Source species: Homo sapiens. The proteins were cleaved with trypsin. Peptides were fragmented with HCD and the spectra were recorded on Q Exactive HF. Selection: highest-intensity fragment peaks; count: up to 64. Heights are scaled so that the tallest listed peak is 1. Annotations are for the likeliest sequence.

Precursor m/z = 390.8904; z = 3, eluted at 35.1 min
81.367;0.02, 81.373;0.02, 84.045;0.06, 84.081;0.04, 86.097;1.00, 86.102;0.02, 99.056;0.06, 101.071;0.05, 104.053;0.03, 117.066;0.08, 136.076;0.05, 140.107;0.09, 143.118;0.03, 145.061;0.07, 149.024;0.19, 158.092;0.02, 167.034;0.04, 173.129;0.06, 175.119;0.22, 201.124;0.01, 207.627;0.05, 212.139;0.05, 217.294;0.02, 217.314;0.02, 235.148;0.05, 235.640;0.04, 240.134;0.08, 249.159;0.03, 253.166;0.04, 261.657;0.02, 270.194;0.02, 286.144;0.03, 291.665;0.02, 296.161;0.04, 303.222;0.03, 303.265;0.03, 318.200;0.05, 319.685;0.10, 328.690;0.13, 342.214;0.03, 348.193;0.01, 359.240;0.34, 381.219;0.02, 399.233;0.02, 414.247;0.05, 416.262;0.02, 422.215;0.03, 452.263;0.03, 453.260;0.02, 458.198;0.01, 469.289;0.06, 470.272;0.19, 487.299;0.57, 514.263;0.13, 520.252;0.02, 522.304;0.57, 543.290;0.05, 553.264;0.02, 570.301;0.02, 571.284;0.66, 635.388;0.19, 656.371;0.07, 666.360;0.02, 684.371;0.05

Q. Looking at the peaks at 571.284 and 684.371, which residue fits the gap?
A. The peaks are 113.087 apart, matching leucine or isoleucine (L/I) with residue mass 113.084.

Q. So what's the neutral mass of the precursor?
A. Result 1169.649 Da; calc: (m/z − 1.00728) × 3.

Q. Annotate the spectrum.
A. 84.045 [imm. E-H2O]; 86.097 [imm. L/I]; 101.071 [imm. Q]; 158.092 [y1-NH3]; 175.119 [y1]; 235.640 [y3-NH3(2+)]; 253.166 [b2-NH3]; 270.194 [b2]; 286.144 [b5(2+)]; 342.214 [y2-NH3]; 359.240 [y2]; 399.233 [b3]; 458.198 [internal REDG]; 469.289 [y3-H2O]; 470.272 [y3-NH3]; 487.299 [y3]; 514.263 [b4]; 543.290 [a5]; 571.284 [b5]; 656.371 [a6]; 666.360 [b6-H2O]; 684.371 [b6]

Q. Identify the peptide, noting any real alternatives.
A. LREDGIQK[Propionyl]R (confidence 90%)

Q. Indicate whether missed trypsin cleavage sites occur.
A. Missed cleavage count: 1; located after R2.

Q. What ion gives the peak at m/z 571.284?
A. At m/z 571.284 the ion is b5, which denotes the first 5 residues (LREDG), charge 1+.